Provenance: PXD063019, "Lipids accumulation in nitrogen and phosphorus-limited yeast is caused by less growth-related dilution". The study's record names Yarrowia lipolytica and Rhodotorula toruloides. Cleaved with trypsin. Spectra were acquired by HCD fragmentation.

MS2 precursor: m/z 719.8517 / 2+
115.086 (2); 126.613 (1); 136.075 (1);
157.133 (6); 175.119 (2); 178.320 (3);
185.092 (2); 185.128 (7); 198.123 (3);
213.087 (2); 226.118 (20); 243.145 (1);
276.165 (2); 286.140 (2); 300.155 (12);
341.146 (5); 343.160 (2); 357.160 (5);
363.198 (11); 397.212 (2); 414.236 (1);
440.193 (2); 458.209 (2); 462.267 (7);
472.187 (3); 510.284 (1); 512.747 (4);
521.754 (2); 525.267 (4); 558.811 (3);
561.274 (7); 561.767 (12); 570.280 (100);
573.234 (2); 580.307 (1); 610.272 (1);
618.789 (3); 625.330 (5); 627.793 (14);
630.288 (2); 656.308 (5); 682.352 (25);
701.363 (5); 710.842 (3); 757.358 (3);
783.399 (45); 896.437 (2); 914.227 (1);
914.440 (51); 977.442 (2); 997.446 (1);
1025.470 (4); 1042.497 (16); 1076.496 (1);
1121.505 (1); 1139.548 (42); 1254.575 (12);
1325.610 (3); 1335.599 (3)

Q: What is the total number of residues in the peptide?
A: Peptide length = 13 residues.

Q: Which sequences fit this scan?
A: LADPQMTGYVSTR 0.99

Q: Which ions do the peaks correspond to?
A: 570.280: y10++ | 914.440: y8 | 783.399: y7 | 1139.548: y10 | 682.352: y6 | 226.118: int. PQ | 1042.497: y9 | 627.793: y11++ | 561.767: y10-NH3++ | 1254.575: y11 | 300.155: b3 | 363.198: y3 | 185.128: b2 | 561.274: y10-H2O++ | 462.267: y4 | 157.133: a2 | 357.160: int. PQM | 341.146: int. DPQ | 625.330: y5 | 656.308: b6 | 512.747: y9-H2O++ | 1025.470: y9-NH3 | 525.267: b5 | 618.789: y11-H2O++ | 710.842: parent-H2O++ | 757.358: b7 | 1325.610: y12 | 472.187: int. DPQM | 198.123: int. PQ-CO | 175.119: y1 | 185.092: int. DP-CO | 896.437: y8-H2O | 977.442: b9 | 458.209: int. PQMT | 213.087: int. DP | 521.754: y9++ | 397.212: b4 | 276.165: y2 | 136.075: imm. Y

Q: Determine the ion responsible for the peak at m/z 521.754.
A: The ion observed at m/z 521.754 is y9++. It represents the last 9 residues (QMTGYVSTR), charge 2+.

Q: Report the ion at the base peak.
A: The peak at m/z 570.280 is y10++: the last 10 residues (PQMTGYVSTR), charge 2+.

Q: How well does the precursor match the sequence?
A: Expected m/z 719.8534; deviation -2.3 ppm.